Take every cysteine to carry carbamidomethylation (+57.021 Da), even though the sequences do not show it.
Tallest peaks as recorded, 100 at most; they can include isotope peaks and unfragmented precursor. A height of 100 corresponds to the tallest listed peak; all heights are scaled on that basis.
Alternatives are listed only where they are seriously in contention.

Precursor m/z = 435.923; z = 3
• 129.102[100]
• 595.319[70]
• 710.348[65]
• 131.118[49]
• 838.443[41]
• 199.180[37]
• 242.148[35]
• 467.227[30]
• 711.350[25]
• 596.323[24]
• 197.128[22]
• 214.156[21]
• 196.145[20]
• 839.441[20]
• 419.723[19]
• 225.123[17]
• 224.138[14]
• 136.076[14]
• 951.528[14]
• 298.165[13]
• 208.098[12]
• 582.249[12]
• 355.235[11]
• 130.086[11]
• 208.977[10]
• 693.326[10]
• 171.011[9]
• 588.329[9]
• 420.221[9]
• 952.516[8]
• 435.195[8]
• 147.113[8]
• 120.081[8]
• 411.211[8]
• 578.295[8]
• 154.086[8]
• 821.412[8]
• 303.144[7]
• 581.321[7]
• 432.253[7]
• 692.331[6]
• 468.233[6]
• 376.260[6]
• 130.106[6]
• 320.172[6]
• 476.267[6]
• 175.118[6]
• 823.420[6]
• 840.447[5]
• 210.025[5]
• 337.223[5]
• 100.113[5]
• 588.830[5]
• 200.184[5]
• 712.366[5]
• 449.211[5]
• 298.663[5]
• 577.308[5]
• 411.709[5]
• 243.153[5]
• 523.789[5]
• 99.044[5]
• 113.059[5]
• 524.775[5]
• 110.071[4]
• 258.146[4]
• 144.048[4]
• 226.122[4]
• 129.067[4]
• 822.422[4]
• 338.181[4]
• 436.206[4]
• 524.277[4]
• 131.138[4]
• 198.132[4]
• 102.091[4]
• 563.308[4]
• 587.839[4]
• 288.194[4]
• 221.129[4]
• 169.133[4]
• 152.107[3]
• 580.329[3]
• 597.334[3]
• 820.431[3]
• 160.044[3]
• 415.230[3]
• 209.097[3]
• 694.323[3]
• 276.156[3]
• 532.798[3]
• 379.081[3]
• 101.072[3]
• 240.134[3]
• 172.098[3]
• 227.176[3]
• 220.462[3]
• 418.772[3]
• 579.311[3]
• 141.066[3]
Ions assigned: 147.113 y1 | 276.156 y2 | 432.253 y3 | 595.319 y4 | 298.165 y4++ | 710.348 y5 | 838.443 y6 | 419.723 y6++ | 951.528 y7 | 476.267 y7++ | 242.148 b2 | 355.235 b3 | 580.329 b9++ | 129.102 y1-H2O | 130.086 y1-NH3 | 258.146 y2-H2O | 415.230 y3-NH3 | 577.308 y4-H2O | 578.295 y4-NH3 | 692.331 y5-H2O | 693.326 y5-NH3 | 820.431 y6-H2O | 821.412 y6-NH3 | 411.211 y6-NH3++ | 587.839 y9-H2O++ | 588.329 y9-NH3++ | 224.138 b2-H2O | 225.123 b2-NH3 | 337.223 b3-H2O | 214.156 a2 | 199.180 int(LI-CO) | 227.176 int(LI) | 320.172 int(YR) | 101.072 imm Q | 136.076 imm Y | 130.106 y1-H2O isotope | 200.184 int(LI-CO) isotope | 243.153 b2 isotope | 411.709 y6-NH3++ isotope | 420.221 y6++ isotope | 588.830 y9-NH3++ isotope | 596.323 y4 isotope | 694.323 y5-NH3 isotope | 711.350 y5 isotope | 822.422 y6-NH3 isotope | 839.441 y6 isotope | 840.447 y6 2nd isotope
Match: LQLIKDYREK
Probability: 0.98
Modified residues: none | Molecular formula: C59H100N16O17 | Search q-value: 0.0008 | Source protein: 14-3-3 protein theta (Ywhaq, P68254) | Residues: 76-85 | Precursor neutral mass: 1304.747 Da

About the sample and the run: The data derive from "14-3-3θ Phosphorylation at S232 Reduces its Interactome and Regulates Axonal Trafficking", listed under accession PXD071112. The biological source of the sample is Mus musculus. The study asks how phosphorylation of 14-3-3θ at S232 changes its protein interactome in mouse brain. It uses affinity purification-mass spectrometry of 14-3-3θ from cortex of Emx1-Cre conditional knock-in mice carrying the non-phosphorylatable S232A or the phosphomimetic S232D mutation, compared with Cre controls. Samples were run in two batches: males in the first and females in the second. Experimental condition: material: cerebral cortex; genotype: Cre control; sex: female; time: 3 months of age; extract: anti-14-3-3θ immunoprecipitation. Proteins were digested with trypsin. Acquisition details: instrument LTQ Orbitrap Velos, fragmentation HCD.